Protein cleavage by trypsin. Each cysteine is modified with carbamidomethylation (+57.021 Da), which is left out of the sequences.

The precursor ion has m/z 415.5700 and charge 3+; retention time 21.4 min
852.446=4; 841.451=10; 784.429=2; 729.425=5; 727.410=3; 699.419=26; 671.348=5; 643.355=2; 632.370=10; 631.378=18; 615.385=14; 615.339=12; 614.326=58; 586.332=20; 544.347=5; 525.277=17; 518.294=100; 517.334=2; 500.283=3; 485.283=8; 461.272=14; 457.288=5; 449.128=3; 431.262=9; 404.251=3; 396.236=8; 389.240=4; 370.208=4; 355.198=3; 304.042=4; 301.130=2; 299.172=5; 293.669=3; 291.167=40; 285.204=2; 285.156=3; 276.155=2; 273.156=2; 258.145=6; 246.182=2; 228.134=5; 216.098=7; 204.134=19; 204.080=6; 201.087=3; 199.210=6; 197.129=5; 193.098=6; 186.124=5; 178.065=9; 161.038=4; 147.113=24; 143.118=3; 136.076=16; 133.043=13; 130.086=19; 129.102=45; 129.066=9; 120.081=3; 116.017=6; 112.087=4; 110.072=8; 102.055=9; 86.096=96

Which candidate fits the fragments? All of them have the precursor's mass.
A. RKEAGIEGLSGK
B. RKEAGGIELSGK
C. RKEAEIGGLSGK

C, i.e. RKEAEIGGLSGK. A count of matched b and y ions gives 9 for A, 7 for B and 13 for C.

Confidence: 99%
Assignments: [(518.294, "y6"), (86.096, "Imm-L/I"), (614.326, "b5"), (129.102, "y1-H2O"), (291.167, "y3"), (699.419, "a6"), (147.113, "y1"), (586.332, "a5"), (204.134, "y2"), (130.086, "y1-NH3"), (631.378, "y7"), (461.272, "y5"), (841.451, "b8"), (102.055, "Imm-E"), (485.283, "b4"), (396.236, "b3-H2O"), (258.145, "internal-KE"), (228.134, "internal-IGG"), (457.288, "a4"), (186.124, "y2-H2O"), (112.087, "Imm-R-NH3"), (201.087, "internal-EA"), (404.251, "y4"), (727.410, "b6"), (500.283, "y6-H2O"), (285.204, "b2"), (784.429, "b7"), (273.156, "y3-H2O")]
Probable second peptide in the scan: CCAGYDKIEK, charge 3, m/z 415.19; its peaks: y2 276.155, y3 389.240, b4 449.128, y4 517.334, y7 852.446